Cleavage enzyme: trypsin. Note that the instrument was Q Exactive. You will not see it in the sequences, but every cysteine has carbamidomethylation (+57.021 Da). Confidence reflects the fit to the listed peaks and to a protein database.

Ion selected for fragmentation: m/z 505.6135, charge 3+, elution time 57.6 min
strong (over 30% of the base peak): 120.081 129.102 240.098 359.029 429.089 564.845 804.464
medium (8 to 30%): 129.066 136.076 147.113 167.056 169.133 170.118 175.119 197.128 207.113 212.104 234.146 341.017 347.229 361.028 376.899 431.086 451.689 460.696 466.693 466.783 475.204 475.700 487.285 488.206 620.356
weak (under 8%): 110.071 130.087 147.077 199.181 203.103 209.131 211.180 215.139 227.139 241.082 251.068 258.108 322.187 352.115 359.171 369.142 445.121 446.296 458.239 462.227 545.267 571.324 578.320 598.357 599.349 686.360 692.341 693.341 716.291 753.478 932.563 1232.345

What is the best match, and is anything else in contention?
EQEPVKPNFVISK [99%]

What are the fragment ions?
120.081 = Imm-F, 129.102 = y1-H2O, 130.087 = y1-NH3, 147.113 = y1, 215.139 = y4-NH3++, 234.146 = y2, 240.098 = b2-H2O, 241.082 = b2-NH3, 258.108 = b2, 347.229 = y3, 359.171 = int(PNF), 369.142 = b3-H2O, 376.899 = y10+++, 446.296 = y4, 458.239 = int(PNFV), 466.783 = y8++, 564.845 = y10++, 571.324 = int(PNFVI), 620.356 = y11-H2O++, 804.464 = y7, 932.563 = y8